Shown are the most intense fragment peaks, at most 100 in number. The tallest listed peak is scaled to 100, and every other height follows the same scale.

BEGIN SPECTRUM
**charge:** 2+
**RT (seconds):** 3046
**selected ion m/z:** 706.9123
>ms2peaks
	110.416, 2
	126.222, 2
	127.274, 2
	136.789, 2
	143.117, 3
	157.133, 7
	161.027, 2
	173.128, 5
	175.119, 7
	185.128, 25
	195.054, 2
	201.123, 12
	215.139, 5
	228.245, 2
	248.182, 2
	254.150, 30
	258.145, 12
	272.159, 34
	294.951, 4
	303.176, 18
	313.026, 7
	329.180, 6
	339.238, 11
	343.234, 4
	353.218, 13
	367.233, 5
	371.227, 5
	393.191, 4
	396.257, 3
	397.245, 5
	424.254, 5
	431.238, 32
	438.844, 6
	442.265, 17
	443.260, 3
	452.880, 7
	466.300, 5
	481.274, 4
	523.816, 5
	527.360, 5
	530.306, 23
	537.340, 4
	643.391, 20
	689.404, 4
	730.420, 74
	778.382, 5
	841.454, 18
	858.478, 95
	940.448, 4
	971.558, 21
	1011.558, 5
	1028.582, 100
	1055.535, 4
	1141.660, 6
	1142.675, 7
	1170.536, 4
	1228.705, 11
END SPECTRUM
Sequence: LASLGIQSLVQQR (high)
PTMs: none; Theoretical neutral mass: 1411.8147 Da; Intensity explained: 81%; Bonds covered: 11 of 12; Taxon: Homo sapiens; Measured neutral mass: 1411.810 Da
Matched peaks:
157.133 a2
173.128 internal SL-CO
175.119 y1
185.128 b2
201.123 internal SL
254.150 b3-H2O
258.145 internal SLG
272.159 b3
303.176 y2
329.180 internal IQS
367.233 b4-H2O
371.227 internal SLGI
424.254 b5-H2O
431.238 y3
442.265 b5
530.306 y4
537.340 b6-H2O
643.391 y5
730.420 y6
841.454 y7-NH3
858.478 y7
971.558 y8
1011.558 y9-NH3
1028.582 y9
1141.660 y10
1228.705 y11

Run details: Taxon: Homo sapiens. Fragmentation = HCD.